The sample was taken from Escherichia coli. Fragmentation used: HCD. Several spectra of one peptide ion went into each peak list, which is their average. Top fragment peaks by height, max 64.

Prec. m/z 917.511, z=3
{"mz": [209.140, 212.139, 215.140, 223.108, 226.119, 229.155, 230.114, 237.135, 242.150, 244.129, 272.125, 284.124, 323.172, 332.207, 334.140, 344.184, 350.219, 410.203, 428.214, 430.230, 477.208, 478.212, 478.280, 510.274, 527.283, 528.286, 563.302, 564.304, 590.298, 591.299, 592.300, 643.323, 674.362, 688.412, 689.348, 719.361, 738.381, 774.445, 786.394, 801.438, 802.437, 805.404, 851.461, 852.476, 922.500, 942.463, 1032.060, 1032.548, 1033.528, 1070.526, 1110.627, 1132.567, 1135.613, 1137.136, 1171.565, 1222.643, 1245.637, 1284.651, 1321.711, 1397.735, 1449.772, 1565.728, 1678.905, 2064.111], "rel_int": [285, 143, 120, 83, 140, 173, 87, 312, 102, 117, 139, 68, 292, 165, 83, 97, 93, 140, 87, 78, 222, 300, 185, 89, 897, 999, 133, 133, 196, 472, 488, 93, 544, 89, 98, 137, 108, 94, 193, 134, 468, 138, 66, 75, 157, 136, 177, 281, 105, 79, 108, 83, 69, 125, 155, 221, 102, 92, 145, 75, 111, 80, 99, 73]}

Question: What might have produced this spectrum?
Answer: HVLQPLPLSSPALLITQHMPPGFTR
Conf.: secure

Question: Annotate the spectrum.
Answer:
674.362,y6
237.135,b2
209.140,a2
1032.548,y19++ iso1
478.280,b4
1032.060,y19++
332.207,b3-H2O
1171.565,y10
272.125,int(SSP)
805.404,y7
942.463,y8
1137.136,y21++
1678.905,y15
350.219,b3
1284.651,y11
688.412,b6
1070.526,y9
1397.735,y12

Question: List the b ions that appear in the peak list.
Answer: b2, b3, b4 and b6.

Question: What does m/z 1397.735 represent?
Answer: Ion: y12. m/z: 1397.735. Corresponds to the last 12 residues (LITQHMPPGFTR), charge 1+.

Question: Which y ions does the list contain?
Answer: y6, y7, y8, y9, y10, y11, y12, y15, y19 and y21.